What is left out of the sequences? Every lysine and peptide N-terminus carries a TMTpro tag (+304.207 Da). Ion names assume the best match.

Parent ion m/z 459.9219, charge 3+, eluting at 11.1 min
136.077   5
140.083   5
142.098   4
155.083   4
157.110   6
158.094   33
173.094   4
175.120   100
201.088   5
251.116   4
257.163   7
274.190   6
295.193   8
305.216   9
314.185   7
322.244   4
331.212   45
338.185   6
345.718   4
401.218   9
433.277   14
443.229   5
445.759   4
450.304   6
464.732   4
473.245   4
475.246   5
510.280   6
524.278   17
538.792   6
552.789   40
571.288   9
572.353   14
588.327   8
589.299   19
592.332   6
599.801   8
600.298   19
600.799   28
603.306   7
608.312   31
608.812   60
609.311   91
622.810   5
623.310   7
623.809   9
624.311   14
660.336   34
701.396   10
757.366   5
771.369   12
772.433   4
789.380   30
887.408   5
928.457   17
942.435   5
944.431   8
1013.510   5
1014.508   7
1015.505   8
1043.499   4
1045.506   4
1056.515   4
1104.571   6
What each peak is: y(1) +R 175.120, y(2) +V 274.190, y(3) +G 331.212, y(5) +EE 589.299, y(6) +A 660.336, y(7) +E 789.380, y(8) 2+ +R 473.245, b(1) +Q 433.277, b(2) 2+ +R 295.193, b(6) 2+ 524.278, b(7) +G 1104.571, b(7) 2+ 552.789, y(1)-H2O 157.110, y(1)-NH3 158.094, y(2)-NH3 257.163, y(3)-NH3 314.185, y(4)-NH3 443.229, y(5)-H2O 571.288, y(7)-H2O 771.369, y(8)-NH3 928.457, y(8)-NH3 2+ 464.732, b(2)-NH3 572.353, b(3)-NH3 701.396, b(4)-NH3 772.433, internal EA-CO 173.094, internal EA 201.088, whole tag 305.216
Ranked matches:
#1 QREAEEGVR (confidence 99%)
PTMs: only the fixed ones; Elemental formula: C50[13C]7H97N17[15N]2O20; Calculated monoisotopic mass: 1376.7333 Da; Mass error: +7.7 ppm; Share of listed intensity explained: 53%; Backbone bonds with an ion: 7 of 8; Species: Mus musculus; Precursor neutral mass: 1376.744 Da

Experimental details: Sample source (organism): Mus musculus. Recorded for this sample: run type: fraction series; material: neocortex; fraction: basic pH fraction 20. Proteolysis: trypsin. Data were collected with HCD fragmentation on Orbitrap Exploris 480.